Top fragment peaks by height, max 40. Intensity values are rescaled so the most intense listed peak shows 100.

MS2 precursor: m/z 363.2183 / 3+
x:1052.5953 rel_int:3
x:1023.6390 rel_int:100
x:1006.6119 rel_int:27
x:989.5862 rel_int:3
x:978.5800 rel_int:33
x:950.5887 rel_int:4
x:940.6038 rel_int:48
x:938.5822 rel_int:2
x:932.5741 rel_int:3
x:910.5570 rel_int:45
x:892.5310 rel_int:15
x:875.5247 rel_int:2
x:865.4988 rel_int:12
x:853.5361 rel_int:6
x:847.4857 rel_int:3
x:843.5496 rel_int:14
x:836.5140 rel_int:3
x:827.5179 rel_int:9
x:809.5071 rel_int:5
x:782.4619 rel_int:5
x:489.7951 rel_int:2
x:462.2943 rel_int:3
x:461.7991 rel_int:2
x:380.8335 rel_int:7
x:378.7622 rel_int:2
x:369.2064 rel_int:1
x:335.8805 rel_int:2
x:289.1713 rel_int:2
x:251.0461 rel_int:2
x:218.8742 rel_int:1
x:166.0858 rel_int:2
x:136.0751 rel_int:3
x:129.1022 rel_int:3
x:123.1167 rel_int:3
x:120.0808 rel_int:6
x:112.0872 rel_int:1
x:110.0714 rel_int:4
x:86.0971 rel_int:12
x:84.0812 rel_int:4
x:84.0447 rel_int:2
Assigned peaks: [(84.0812, "imm(K-NH3)"), (86.0971, "imm(L/I)"), (112.0872, "imm(R-NH3)"), (378.7622, "y6++"), (461.7991, "y8-H2O++"), (462.2943, "y8-NH3++"), (843.5496, "y7"), (940.6038, "y8")]
Shortlist:
1. M(ox)PSARLRKL (0.90)
Monoisotopic mass: 1086.6332 Da | Mass error: -0.1 ppm | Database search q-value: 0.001 | Source protein: F-actin-capping protein subunit beta (CAPZB, P47756) | Organism: Homo sapiens | Observed mass: 1086.633 Da

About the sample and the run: The origin of the sample is Homo sapiens. Experimental condition: extract: MHC class I immunoprecipitated peptides. Was there a digestion step? No, the peptides were measured without protease treatment. Acquisition was done on orbitrap.